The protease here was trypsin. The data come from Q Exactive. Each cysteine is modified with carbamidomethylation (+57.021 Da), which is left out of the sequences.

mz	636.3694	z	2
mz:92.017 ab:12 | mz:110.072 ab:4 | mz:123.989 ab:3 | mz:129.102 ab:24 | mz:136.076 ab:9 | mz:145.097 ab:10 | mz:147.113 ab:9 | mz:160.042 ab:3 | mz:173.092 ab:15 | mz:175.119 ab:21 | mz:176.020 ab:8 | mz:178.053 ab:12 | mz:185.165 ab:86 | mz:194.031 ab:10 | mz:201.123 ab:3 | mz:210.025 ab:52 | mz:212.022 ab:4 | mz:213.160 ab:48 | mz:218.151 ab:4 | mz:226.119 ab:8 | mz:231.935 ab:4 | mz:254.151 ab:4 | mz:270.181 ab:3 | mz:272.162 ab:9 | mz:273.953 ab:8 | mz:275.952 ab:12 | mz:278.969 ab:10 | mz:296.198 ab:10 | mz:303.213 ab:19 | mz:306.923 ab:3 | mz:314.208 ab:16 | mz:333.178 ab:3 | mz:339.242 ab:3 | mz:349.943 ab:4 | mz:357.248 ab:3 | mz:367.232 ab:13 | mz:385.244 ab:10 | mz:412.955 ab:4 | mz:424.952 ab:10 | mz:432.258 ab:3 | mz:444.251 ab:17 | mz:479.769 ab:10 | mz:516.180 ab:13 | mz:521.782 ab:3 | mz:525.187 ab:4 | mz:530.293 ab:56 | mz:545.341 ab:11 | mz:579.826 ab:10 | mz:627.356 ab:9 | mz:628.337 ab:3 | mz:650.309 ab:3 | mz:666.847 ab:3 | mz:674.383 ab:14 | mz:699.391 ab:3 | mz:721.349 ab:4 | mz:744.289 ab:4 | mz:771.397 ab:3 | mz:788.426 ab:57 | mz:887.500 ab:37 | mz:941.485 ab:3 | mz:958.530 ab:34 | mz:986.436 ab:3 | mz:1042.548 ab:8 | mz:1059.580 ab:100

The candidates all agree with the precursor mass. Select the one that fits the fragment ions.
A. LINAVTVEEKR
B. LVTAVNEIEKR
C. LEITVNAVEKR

B, that is, LVTAVNEIEKR. Matched b and y ions stand at 4 for A, 16 for B and 4 for C.

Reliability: confident, 99%
Peak identities: int(TA-CO) at 145.097, int(TA) at 173.092, y(1) at 175.119, a(2) at 185.165, int(VT) at 201.123, b(2) at 213.160, int(VTA-H2O) at 254.151, int(VTA) at 272.162, b(3)-H2O at 296.198, y(2) at 303.213, b(3) at 314.208, a(4) at 357.248, b(4)-H2O at 367.232, b(4) at 385.244, y(3) at 432.258, y(7)(2+) at 444.251, y(8)(2+) at 479.769, y(9)-NH3(2+) at 521.782, y(9)(2+) at 530.293, y(4) at 545.341, y(10)(2+) at 579.826, y(5) at 674.383, y(6)-NH3 at 771.397, y(6) at 788.426, y(7) at 887.500, y(8) at 958.530, y(9)-NH3 at 1042.548, y(9) at 1059.580